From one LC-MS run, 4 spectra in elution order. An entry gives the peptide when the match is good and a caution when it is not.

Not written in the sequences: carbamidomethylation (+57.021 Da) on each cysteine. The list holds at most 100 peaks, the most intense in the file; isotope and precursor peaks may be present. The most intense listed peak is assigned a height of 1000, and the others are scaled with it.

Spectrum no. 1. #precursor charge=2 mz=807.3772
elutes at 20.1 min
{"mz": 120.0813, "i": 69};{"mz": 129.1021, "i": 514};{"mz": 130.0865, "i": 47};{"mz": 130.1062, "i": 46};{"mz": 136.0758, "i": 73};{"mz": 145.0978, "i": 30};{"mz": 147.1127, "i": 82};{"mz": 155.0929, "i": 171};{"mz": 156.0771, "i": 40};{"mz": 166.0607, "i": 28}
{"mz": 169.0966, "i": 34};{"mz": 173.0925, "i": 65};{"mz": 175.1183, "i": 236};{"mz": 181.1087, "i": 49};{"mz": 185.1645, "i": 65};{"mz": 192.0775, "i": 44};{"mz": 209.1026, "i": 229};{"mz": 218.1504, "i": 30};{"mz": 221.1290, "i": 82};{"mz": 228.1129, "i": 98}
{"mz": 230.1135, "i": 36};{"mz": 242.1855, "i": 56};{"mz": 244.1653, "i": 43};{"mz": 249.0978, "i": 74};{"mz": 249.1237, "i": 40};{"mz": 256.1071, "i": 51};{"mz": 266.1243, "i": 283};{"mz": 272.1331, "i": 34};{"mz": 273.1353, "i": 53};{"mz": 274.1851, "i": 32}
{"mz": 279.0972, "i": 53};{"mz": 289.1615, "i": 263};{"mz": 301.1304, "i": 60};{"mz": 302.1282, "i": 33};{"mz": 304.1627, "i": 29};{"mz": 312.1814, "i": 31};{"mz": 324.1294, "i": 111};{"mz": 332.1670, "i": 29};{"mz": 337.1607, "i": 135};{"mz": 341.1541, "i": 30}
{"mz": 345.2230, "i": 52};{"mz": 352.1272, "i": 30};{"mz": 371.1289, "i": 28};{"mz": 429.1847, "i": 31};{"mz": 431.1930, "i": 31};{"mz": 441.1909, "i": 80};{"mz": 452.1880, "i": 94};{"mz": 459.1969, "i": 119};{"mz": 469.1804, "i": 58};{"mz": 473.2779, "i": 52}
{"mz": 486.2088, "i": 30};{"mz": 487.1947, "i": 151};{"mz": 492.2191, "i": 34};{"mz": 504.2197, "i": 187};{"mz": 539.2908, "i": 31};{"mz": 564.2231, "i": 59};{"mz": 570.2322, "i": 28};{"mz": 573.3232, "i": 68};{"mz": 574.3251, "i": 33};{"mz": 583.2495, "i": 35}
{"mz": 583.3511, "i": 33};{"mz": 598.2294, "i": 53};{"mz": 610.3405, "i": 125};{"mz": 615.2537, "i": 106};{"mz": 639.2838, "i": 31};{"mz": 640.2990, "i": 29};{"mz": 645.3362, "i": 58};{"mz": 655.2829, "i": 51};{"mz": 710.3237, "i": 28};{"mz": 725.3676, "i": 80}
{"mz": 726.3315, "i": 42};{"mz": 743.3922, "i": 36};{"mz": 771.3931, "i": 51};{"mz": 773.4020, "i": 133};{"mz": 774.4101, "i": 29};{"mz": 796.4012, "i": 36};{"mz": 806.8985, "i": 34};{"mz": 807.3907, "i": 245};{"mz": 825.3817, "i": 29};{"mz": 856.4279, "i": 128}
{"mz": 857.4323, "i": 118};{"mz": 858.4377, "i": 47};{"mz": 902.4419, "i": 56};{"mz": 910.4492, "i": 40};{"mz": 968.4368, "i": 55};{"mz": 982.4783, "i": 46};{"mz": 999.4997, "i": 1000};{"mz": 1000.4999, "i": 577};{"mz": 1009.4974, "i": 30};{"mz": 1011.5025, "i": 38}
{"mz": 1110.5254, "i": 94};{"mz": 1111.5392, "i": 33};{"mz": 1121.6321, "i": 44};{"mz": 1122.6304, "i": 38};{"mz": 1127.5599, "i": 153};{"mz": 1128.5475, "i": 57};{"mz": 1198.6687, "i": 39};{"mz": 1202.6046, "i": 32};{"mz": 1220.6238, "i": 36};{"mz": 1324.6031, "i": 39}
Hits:
1. YN[Deamidated]AHQPEYHQAVR, probability 98%
Matched intensity: 42%; Bonds covered: 10 of 12; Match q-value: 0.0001; Measured neutral mass: 1612.740 Da
Identified fragments: imm. Y at 136.0758, y1 at 175.1183, y2 at 274.1851, b2 at 279.0972, internal N[Deamidated]AH at 324.1294, internal AHQ at 337.1607, y3 at 345.2230, internal YHQ at 429.1847, internal N[Deamidated]AHQ at 452.1880, a4 at 459.1969, b4-H2O at 469.1804, y4 at 473.2779, b4 at 487.1947, internal HQPE at 492.2191, b5-NH3 at 598.2294, y5 at 610.3405, b5 at 615.2537, internal PEYHQ at 655.2829, y6 at 773.4020, y6 M+1 at 774.4101, y7 at 902.4419, y8-NH3 at 982.4783, y8 at 999.4997, y8 M+1 at 1000.4999, y9-NH3 at 1110.5254, y9 at 1127.5599

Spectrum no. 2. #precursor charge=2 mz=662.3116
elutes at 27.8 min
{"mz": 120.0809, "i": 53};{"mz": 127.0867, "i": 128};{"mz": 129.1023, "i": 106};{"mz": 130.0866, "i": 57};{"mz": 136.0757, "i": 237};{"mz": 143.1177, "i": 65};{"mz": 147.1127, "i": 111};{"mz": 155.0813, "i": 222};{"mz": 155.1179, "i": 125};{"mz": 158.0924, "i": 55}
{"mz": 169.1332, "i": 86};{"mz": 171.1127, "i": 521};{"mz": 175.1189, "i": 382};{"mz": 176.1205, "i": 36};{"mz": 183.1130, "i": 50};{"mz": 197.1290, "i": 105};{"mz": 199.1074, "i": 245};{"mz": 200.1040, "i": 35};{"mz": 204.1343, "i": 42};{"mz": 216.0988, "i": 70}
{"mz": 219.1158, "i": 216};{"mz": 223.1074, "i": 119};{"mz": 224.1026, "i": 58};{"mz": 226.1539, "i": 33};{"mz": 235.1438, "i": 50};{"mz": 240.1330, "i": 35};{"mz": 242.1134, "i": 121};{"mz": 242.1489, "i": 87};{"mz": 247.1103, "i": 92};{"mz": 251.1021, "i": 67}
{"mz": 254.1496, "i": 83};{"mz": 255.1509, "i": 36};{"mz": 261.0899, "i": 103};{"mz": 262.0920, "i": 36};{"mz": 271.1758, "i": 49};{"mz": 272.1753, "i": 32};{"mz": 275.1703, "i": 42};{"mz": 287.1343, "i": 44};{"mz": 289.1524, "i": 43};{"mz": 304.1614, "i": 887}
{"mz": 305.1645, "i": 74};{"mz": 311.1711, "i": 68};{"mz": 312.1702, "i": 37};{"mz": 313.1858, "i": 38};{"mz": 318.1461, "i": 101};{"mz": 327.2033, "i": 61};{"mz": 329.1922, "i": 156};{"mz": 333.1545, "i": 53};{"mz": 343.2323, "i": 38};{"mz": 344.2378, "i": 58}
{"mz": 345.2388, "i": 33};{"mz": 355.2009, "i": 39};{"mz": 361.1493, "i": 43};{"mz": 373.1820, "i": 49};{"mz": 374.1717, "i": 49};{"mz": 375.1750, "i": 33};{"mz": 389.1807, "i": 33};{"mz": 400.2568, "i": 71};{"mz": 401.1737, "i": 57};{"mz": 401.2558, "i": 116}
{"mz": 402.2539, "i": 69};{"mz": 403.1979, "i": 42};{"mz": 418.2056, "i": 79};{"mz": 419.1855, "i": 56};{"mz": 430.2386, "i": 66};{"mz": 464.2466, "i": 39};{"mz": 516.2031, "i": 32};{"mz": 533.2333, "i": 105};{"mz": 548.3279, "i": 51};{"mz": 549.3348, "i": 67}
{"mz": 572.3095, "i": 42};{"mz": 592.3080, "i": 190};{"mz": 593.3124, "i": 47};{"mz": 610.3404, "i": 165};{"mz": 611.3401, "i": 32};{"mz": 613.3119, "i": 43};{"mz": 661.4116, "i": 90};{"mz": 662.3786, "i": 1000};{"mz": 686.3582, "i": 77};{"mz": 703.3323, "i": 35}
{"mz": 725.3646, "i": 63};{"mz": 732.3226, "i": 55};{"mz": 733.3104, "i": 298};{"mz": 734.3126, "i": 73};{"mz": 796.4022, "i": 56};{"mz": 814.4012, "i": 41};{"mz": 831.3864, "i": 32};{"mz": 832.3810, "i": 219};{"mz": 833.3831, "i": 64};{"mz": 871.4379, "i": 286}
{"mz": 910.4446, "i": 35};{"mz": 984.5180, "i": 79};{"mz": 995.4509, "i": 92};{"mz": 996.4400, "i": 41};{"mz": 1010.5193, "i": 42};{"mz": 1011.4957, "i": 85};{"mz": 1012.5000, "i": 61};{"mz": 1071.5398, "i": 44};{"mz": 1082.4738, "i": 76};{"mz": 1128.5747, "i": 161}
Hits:
1. LGASYVAENN[Deamidated]ER, probability 90%
2. LGASYVAEN[Deamidated]NER, probability 10%
Matched intensity: 35%; Bonds covered: 9 of 11; Measured neutral mass: 1322.609 Da
Identified fragments for the first candidate: imm. Y at 136.0757, a2 at 143.1177, y1-NH3 at 158.0924, b2 at 171.1127, y1 at 175.1189, y1 M+1 at 176.1205, internal GAS at 216.0988, b3 at 242.1489, y2-NH3 at 287.1343, y2 at 304.1614, y2 M+1 at 305.1645, b4-H2O at 311.1711, y3-H2O at 401.1737, y3 at 419.1855, y4-NH3 at 516.2031, y4 at 533.2333, y6 at 733.3104, y6 M+1 at 734.3126, y7 at 832.3810, y7 M+1 at 833.3831, y8 at 995.4509, y9 at 1082.4738

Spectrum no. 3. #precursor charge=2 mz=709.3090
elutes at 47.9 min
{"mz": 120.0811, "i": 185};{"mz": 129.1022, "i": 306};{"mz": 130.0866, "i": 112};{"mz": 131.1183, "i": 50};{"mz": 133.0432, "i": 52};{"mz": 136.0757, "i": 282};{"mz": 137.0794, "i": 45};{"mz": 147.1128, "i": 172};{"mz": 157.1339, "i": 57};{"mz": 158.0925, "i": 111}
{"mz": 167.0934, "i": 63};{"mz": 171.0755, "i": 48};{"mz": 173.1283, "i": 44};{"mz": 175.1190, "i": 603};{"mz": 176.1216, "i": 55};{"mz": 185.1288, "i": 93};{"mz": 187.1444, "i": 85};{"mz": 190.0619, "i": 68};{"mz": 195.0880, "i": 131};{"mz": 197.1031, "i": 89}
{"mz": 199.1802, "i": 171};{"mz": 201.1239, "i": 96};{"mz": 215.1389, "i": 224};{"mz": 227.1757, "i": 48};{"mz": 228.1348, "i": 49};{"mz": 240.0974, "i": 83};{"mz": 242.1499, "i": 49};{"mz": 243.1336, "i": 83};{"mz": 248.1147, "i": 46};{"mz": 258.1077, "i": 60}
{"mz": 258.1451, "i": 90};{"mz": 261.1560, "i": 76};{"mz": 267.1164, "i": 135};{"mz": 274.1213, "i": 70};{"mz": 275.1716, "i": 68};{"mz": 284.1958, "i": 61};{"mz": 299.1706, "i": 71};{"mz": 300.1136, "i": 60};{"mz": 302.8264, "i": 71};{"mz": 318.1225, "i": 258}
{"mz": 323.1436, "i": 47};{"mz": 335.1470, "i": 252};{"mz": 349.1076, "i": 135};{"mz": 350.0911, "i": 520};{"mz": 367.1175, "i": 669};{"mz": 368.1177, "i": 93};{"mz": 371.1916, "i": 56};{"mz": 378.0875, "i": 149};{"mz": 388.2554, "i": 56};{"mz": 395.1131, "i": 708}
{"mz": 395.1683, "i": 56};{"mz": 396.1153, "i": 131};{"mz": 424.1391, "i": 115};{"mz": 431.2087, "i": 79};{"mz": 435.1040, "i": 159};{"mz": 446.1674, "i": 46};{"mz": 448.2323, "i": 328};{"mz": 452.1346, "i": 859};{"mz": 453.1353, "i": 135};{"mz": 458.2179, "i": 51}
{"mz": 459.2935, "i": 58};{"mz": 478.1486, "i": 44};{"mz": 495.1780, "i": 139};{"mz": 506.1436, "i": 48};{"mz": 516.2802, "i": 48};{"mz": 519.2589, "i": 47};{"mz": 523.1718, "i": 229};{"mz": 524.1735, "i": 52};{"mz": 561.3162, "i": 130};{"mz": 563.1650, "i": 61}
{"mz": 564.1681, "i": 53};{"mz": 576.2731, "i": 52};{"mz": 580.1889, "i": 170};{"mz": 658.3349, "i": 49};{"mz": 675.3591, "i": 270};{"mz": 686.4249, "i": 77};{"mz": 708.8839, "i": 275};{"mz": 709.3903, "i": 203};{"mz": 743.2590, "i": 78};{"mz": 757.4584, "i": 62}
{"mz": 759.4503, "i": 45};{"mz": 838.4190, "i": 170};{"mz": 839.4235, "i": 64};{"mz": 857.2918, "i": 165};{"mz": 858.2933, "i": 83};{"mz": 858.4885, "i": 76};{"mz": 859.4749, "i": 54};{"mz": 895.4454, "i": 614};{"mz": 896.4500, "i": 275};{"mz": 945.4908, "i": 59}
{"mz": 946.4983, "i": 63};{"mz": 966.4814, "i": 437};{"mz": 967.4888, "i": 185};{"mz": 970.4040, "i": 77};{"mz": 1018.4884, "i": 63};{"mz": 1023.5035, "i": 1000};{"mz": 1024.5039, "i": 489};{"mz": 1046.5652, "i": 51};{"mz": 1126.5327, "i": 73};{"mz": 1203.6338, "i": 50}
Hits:
1. CN[Ammonia-loss]HGAGYNIICR, probability 75%
2. something unlisted, probability 25%
Measured neutral mass: 1416.603 Da
Identified fragments: a1 at 133.0432, imm. Y at 136.0757, imm. Y M+1 at 137.0794, y1-NH3 at 158.0925, internal HG-CO at 167.0934, y1 at 175.1190, y1 M+1 at 176.1216, internal HG at 195.0880, internal II-CO at 199.1802, internal II at 227.1757, internal NI at 228.1348, internal IC at 274.1213, y2-NH3 at 318.1225, internal HGAG at 323.1436, y2 at 335.1470, a3 at 367.1175, a3 M+1 at 368.1177, b3-NH3 at 378.0875, b3 at 395.1131, b3 M+1 at 396.1153, a4 at 424.1391, y3-NH3 at 431.2087, b4-NH3 at 435.1040, y3 at 448.2323, b4 at 452.1346, b4 M+1 at 453.1353, a5 at 495.1780, b5-NH3 at 506.1436, b5 at 523.1718, b5 M+1 at 524.1735, y4 at 561.3162, b6-NH3 at 563.1650, b6 at 580.1889, y5-NH3 at 658.3349, y5 at 675.3591, b7 at 743.2590, y6 at 838.4190, y6 M+1 at 839.4235, b8 at 857.2918, b8 M+1 at 858.2933, y7 at 895.4454, y7 M+1 at 896.4500, y8 at 966.4814, y8 M+1 at 967.4888, y9 at 1023.5035, y9 M+1 at 1024.5039

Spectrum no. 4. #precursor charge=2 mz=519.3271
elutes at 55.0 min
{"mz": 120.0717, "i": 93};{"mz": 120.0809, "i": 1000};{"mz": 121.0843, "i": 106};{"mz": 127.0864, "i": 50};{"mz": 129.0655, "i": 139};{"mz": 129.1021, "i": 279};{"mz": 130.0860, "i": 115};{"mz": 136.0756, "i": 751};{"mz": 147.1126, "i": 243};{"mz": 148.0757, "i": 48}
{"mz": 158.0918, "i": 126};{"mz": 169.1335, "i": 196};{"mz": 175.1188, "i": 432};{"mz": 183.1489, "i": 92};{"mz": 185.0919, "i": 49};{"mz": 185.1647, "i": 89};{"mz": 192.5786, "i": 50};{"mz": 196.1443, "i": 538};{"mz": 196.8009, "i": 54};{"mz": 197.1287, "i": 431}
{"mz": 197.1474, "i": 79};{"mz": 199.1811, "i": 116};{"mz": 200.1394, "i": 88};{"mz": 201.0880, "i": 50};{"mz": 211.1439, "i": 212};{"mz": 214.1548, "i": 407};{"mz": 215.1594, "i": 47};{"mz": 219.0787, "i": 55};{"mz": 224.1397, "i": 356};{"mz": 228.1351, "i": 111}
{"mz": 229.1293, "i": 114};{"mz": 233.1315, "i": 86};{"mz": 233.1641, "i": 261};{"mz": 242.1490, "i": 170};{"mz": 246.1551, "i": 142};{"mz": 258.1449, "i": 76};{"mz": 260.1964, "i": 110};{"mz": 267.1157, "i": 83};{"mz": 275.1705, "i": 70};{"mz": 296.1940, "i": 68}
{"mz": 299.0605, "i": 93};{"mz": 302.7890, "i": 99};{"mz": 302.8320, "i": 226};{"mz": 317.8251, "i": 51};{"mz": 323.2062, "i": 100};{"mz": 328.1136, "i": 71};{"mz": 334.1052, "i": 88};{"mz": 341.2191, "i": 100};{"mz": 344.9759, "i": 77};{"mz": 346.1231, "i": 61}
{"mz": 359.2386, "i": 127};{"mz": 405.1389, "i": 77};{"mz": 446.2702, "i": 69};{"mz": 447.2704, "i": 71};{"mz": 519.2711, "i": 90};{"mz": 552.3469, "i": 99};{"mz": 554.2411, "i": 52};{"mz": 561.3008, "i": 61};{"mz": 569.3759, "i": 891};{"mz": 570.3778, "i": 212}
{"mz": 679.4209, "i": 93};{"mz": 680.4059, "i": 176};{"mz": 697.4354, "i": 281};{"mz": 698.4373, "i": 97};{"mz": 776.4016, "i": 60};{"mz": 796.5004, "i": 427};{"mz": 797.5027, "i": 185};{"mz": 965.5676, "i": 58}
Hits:
1. QLVQPLIAR, probability 99%
Matched intensity: 39%; Bonds covered: 6 of 8; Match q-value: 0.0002; Measured neutral mass: 1036.640 Da
Identified fragments: y1-NH3 at 158.0918, y1 at 175.1188, a2 at 214.1548, a2 M+1 at 215.1594, b2-H2O at 224.1397, y2-NH3 at 229.1293, b2 at 242.1490, y2 at 246.1551, b3-H2O at 323.2062, b3 at 341.2191, y3 at 359.2386, y5-NH3 at 552.3469, y5 at 569.3759, y5 M+1 at 570.3778, b6 at 679.4209, y6-NH3 at 680.4059, y6 at 697.4354, y6 M+1 at 698.4373, y7 at 796.5004, y7 M+1 at 797.5027

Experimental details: The study's record names Candida albicans and Proteus mirabilis HI4320. Sample details: strain: HI4320; medium: KBM cell culture medium; treatment: none (unconditioned medium); time: 5 h. Proteins were proteolysed with trypsin. The data come from Q Exactive HF.